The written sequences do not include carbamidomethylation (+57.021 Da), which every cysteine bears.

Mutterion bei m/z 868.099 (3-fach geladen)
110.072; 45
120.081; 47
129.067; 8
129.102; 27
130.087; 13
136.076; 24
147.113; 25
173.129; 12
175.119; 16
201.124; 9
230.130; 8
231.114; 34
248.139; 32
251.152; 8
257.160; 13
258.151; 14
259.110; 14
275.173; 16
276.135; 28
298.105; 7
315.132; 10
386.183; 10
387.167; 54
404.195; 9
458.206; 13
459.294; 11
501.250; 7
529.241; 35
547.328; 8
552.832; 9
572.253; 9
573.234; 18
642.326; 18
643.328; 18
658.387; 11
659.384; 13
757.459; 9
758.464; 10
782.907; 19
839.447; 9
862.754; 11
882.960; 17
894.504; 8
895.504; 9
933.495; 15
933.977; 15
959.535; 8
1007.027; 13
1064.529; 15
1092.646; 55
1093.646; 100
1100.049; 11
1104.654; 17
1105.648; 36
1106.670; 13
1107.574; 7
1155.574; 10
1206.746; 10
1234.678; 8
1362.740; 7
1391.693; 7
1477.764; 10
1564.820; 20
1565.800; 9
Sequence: QFQADFTSLSDQ[Deamidated]EPLHVAQALQK
Match confidence: 0.75
Not ruled out: none
Precursor neutral mass: 2601.275 Da
Peaks accounted for: 110.072 -> immonium H, 120.081 -> immonium F, 129.102 -> y1-H2O, 130.087 -> y1-NH3, 147.113 -> y1, 173.129 -> int. SL-CO, 201.124 -> int. SL, 248.139 -> a2, 251.152 -> int. LH, 257.160 -> y2-H2O, 259.110 -> b2-NH3, 275.173 -> y2, 276.135 -> b2, 315.132 -> int. QAD, 386.183 -> b3-H2O, 387.167 -> b3-NH3, 404.195 -> b3, 458.206 -> b4-NH3, 459.294 -> y4, 552.832 -> y10++, 572.253 -> b5-H2O, 573.234 -> b5-NH3, 658.387 -> y6, 757.459 -> y7, 782.907 -> y14++, 839.447 -> y15++, 882.960 -> y16++, 894.504 -> y8, 933.495 -> y17++, 1007.027 -> y18++, 1064.529 -> y19++, 1100.049 -> y20++, 1104.654 -> y10, 1155.574 -> b21-H2O++, 1362.740 -> y12, 1477.764 -> y13, 1564.820 -> y14

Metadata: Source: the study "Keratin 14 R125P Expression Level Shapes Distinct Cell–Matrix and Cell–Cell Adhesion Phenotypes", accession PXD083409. Sample organism: Homo sapiens. Sample conditions: material: integrin adhesion complexes from keratinocytes; time: 72 h culture; extract: DTBP-crosslinked integrin adhesion complex isolation, in-gel trypsin digestion. Cleaved with trypsin. MS instrument: Q Exactive HF.